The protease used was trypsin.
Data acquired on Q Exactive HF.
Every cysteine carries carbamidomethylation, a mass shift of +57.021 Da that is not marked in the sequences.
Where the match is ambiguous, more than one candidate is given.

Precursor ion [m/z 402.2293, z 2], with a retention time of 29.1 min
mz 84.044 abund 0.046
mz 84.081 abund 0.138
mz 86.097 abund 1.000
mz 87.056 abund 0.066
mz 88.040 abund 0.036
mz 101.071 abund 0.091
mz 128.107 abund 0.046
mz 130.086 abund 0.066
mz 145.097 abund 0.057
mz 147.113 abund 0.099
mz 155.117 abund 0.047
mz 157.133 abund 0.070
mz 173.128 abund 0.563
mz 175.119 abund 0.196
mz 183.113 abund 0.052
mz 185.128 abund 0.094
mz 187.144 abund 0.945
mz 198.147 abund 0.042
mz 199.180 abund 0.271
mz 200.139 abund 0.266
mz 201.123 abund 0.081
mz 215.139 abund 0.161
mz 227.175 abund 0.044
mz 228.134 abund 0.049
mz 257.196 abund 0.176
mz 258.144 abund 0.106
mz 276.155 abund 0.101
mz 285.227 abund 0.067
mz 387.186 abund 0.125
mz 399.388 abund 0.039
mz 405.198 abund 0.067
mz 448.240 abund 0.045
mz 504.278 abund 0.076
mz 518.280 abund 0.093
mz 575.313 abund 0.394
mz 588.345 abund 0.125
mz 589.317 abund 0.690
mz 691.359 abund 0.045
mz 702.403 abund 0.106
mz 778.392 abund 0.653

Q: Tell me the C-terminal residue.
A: Lysine [K].

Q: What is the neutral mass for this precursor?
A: First m/z − 1.00728, then × 2: 802.444 Da.

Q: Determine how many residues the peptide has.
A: Residues: 7.

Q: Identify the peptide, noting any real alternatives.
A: TLALEEK
Probability: 99%
Alternative assignments: none close

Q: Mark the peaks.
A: immonium E-H2O 84.044; immonium K-NH3 84.081; immonium L/I 86.097; y1-NH3 130.086; y1 147.113; int(LA-CO) 157.133; int(LA) 185.128; a2 187.144; b2 215.139; y2-H2O 258.144; y2 276.155; y3-H2O 387.186; y3 405.198; y4 518.280; y5 589.317; y6 702.403